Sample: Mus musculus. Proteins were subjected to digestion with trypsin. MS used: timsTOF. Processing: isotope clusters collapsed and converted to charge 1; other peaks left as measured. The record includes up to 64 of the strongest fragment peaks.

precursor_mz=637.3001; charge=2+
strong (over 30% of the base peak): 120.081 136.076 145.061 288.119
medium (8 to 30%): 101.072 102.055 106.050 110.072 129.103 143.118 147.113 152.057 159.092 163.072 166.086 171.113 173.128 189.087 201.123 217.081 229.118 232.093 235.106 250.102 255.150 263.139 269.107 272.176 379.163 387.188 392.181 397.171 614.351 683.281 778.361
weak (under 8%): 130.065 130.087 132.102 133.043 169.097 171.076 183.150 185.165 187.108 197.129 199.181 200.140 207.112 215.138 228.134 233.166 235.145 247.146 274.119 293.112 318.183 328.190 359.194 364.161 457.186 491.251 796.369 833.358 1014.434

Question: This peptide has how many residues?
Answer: Residues: 12.

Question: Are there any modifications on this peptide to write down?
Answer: The answer is no.

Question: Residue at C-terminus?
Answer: Serine, symbol S.

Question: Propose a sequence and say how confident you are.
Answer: SEAVVEYVFSGS
Reliability: secure
Alternative assignments: none

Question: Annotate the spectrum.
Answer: immonium E 102.055, y1 106.050, immonium F 120.081, immonium Y 136.076, int(AV-CO) 143.118, y2-H2O 145.061, y2 163.072, int(AV) 171.113, a2 189.087, int(VE-CO) 201.123, int(FS-CO) 207.112, b2 217.081, int(VE) 229.118, y3-H2O 232.093, int(FS) 235.106, int(YV-CO) 235.145, int(VF) 247.146, y3 250.102, int(YV) 263.139, b3 288.119, int(EY) 293.112, a4 359.194, y4-H2O 379.163, b4 387.188, int(VEY) 392.181, y4 397.171, int(VVEY) 491.251, b7 778.361